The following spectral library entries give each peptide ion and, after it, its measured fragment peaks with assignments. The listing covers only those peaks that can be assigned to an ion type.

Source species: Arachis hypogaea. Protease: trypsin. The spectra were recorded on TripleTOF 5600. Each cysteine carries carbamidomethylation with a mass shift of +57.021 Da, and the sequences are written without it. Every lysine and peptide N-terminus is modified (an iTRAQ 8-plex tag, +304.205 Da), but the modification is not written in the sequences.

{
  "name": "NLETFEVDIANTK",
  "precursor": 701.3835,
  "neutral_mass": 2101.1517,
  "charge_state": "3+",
  "moz": [201.122, 211.106, 221.127, 229.120, 249.124, 277.118, 378.168, 419.252, 451.320, 504.348, 532.341, 552.364, 633.392, 649.395, 661.390, 666.415, 720.430, 737.435, 744.421, 762.427, 891.482, 909.502, 965.567, 1020.533, 1038.527, 1252.637],
  "abundance": [33, 11, 23, 15, 29, 27, 12, 100, 76, 24, 88, 33, 16, 18, 96, 48, 21, 44, 61, 84, 29, 36, 12, 12, 46, 70],
  "ion": ["internal EV-CO", "internal EV-H2O", "internal TF-CO", "internal EV", "internal TF", "internal FE", "internal ETF", "b1", "y1", "a2", "b2", "y2", "a3", "y3-NH3", "b3", "y3", "y4-NH3", "y4", "b4-H2O", "b4", "b5-H2O", "b5", "y6", "b6-H2O", "b6", "b8"]
}
How sure: confident, 99%

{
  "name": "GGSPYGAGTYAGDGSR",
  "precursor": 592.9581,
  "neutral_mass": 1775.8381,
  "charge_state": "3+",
  "moz": [175.117, 419.264, 488.285, 491.230, 506.296, 562.257, 725.334, 766.424, 823.438, 826.383, 993.469, 1011.449],
  "abundance": [49, 39, 75, 100, 79, 68, 67, 42, 48, 29, 19, 29],
  "ion": ["y1", "b2", "b3-H2O", "y5", "b3", "y6", "y7", "b5", "b6", "y8", "y11-H2O", "y11"]
}
How sure: confident, 99%

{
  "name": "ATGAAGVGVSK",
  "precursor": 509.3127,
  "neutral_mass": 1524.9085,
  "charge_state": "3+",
  "moz": [376.253, 451.315, 452.277, 459.282, 516.310, 534.319, 538.355, 605.353, 676.388, 694.438, 733.407, 889.511],
  "abundance": [51, 62, 16, 19, 16, 86, 100, 90, 50, 30, 16, 40],
  "ion": ["b1", "y1", "y7-H2O^2", "b2-H2O", "b3-H2O", "b3", "y2", "b4", "b5", "y4", "b6", "b8"]
}
How sure: confident, 99%